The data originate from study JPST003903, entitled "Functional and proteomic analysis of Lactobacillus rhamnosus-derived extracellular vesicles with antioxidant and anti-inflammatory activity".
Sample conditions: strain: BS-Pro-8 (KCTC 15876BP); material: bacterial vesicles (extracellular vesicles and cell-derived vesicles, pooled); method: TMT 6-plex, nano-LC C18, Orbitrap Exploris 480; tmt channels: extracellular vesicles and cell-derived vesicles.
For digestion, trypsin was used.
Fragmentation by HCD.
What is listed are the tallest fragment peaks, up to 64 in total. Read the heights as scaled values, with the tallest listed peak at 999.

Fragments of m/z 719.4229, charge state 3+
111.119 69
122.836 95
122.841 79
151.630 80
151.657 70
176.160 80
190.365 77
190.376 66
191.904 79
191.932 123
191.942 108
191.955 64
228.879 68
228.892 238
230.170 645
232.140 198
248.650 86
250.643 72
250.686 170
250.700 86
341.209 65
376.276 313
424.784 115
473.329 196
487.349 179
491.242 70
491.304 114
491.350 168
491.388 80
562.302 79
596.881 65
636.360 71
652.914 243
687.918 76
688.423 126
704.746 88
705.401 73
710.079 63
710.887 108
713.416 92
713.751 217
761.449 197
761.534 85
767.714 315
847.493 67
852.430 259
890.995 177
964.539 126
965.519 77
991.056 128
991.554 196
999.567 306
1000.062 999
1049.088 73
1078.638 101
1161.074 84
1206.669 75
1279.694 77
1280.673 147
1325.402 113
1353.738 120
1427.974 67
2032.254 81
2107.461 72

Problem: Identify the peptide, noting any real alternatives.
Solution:
* (+229.16)-SFTATDILTEK(+229.16)DK(+229.16) | 0.99

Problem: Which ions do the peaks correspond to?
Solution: whole tag 230.17; y1 376.28; b6 852.43; y7(2+) 652.91; p-NH3(3+) 713.75; b12(2+) 891.00; y3(2+) 424.78; y2 491.30; y5 1078.64; p-H2O(3+) 713.42; b7 965.52; b4 636.36

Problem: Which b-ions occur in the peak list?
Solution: b4, b6, b7 and b12.